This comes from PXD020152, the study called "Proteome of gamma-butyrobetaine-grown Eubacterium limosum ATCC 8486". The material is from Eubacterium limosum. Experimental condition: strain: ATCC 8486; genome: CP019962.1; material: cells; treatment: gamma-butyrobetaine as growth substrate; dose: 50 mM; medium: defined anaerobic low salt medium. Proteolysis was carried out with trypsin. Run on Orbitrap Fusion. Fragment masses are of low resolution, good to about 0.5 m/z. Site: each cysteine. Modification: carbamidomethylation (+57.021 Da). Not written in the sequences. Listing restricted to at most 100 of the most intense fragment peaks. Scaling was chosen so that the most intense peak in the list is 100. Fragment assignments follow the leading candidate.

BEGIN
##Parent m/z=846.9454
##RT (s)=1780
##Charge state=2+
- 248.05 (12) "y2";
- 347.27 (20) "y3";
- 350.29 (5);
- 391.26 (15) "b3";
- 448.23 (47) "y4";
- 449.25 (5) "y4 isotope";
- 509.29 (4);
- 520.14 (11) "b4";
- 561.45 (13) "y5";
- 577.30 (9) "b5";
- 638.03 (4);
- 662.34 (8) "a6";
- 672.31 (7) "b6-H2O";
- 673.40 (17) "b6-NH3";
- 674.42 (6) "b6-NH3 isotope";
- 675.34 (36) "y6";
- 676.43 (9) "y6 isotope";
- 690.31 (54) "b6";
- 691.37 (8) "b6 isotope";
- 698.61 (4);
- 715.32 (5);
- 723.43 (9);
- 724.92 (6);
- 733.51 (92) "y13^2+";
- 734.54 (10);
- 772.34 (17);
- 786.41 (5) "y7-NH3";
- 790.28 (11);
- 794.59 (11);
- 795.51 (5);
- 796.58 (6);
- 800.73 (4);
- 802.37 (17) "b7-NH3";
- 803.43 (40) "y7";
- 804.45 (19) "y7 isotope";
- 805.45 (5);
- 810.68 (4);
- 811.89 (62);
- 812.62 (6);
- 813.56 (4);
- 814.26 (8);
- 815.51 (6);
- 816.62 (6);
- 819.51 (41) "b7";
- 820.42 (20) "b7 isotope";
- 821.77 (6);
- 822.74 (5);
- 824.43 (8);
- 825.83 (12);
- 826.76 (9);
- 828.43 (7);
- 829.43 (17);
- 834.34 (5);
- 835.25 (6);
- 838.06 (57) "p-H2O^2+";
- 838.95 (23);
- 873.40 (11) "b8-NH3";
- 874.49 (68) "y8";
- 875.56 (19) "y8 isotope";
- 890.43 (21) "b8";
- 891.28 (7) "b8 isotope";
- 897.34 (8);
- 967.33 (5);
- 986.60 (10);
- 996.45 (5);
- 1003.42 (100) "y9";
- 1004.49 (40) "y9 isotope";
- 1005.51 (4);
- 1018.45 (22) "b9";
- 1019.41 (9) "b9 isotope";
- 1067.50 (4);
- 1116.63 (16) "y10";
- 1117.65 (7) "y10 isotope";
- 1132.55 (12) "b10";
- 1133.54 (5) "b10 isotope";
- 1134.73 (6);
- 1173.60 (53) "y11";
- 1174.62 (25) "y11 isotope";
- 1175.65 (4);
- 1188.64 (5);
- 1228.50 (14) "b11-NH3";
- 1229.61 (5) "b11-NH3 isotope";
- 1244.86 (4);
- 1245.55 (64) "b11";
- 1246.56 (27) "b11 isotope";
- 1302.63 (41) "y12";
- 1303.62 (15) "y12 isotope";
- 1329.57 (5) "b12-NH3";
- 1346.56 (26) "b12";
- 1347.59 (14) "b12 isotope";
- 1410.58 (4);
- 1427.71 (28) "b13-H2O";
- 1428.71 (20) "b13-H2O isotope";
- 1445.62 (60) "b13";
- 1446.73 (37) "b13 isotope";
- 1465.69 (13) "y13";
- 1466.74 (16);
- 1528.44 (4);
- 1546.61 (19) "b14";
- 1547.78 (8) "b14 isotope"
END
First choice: NIYEGIEAQNLTVTK (99%)
Precursor error: +1.9 ppm
Share of listed intensity explained: 78%
Bond coverage: 13 of 14
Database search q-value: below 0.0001
Stretches of unproven order: N1-I2